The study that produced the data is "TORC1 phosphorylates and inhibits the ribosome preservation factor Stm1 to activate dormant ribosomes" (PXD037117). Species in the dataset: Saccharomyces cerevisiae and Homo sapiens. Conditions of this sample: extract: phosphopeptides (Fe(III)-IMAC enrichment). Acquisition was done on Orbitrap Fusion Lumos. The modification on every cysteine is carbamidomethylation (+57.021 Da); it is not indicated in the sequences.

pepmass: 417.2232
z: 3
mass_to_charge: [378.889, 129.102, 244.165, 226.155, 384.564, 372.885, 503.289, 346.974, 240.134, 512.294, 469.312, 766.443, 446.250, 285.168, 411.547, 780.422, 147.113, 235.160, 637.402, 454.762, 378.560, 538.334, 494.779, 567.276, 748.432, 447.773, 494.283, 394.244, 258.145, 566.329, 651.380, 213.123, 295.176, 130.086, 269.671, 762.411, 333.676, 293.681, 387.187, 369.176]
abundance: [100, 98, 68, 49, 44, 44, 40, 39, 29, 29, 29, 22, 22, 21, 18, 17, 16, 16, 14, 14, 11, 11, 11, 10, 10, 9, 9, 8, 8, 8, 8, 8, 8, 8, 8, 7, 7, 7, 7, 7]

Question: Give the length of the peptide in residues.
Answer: 10 residues.

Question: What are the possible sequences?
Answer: KEKEVS(ph)PKPK
Reliability: 0.99

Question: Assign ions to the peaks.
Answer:
mz,ion
129.102,y1-H2O
244.165,y2
226.155,y2-H2O
384.564,parent-H3PO4(3+)
503.289,b9-H3PO4(2+)
240.134,b2-H2O
512.294,y9-H3PO4(2+)
469.312,y4
766.443,y7-H3PO4
411.547,parent-NH3(3+)
780.422,b7-H3PO4
147.113,y1
235.160,y4(2+)
637.402,y6-H3PO4
454.762,b8-H3PO4(2+)
538.334,y5-H3PO4
447.773,y8-H3PO4(2+)
258.145,b2
130.086,y1-NH3
269.671,y5-H3PO4(2+)
387.187,int EKE
369.176,int EKE-H2O

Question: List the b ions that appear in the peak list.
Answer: b2.

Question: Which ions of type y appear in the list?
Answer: y1, y2 and y4.

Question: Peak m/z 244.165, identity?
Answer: m/z 244.165 is assigned as y2, that is, the last 2 residues (PK), charge 1+.

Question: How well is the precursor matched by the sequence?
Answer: From the calculated m/z, 417.2232, an error of -0.1 ppm follows.